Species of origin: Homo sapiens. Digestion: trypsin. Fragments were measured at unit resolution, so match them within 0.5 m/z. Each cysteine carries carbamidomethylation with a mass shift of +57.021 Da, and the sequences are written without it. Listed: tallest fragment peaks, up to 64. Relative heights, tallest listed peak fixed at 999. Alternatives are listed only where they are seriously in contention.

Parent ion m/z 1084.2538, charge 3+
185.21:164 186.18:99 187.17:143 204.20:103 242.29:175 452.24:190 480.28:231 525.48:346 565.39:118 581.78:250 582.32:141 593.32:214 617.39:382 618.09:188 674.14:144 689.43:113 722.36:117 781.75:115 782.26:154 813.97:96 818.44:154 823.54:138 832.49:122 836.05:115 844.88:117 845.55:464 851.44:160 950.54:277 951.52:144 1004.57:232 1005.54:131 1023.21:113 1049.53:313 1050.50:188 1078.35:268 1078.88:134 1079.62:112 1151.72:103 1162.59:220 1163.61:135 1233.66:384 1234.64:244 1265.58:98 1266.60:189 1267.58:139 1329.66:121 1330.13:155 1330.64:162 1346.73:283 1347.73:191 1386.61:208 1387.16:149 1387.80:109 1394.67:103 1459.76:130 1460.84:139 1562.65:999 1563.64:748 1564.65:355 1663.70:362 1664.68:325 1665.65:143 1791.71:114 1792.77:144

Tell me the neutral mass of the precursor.
Taking the proton mass 1.00728 off the m/z and then multiplying by 3 gives 3249.740 Da.

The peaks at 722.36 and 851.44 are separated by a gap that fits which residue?
The gap amounts to 129.08; the matching residue is glutamate (E) at residue mass 129.04.

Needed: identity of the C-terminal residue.
Residue: lysine (K).

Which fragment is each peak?
185.21 -> b(2) | 452.24 -> a(5) | 480.28 -> b(5) | 525.48 -> b(10)²⁺ | 581.78 -> b(11)²⁺ | 593.32 -> b(6) | 617.39 -> b(12)²⁺ | 674.14 -> b(13)²⁺ | 689.43 -> y(6) | 722.36 -> b(7) | 818.44 -> y(7) | 832.49 -> y(15)²⁺ | 836.05 -> b(16)-H2O²⁺ | 844.88 -> b(16)²⁺ | 851.44 -> b(8) | 950.54 -> b(9) | 951.52 -> b(9)+i | 1004.57 -> y(9) | 1005.54 -> y(9)+i | 1023.21 -> y(28)³⁺ | 1049.53 -> b(10) | 1050.50 -> b(10)+i | 1078.35 -> precursor-H2O³⁺ | 1162.59 -> b(11) | 1163.61 -> b(11)+i | 1233.66 -> b(12) | 1234.64 -> b(12)+i | 1265.58 -> y(23)²⁺ | 1266.60 -> y(11) | 1267.58 -> y(11)+i | 1346.73 -> b(13) | 1347.73 -> b(13)+i | 1386.61 -> y(25)²⁺ | 1394.67 -> y(12) | 1459.76 -> b(14) | 1460.84 -> b(14)+i | 1562.65 -> y(14) | 1563.64 -> y(14)+i | 1663.70 -> y(15) | 1664.68 -> y(15)+i

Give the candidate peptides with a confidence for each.
ALTGHLEEVVLALLKTPAQFDADELRAAMK
ID confidence: very strong, 99%

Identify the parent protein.
Annexin A1 (ANXA1, P04083), residues 99 to 128.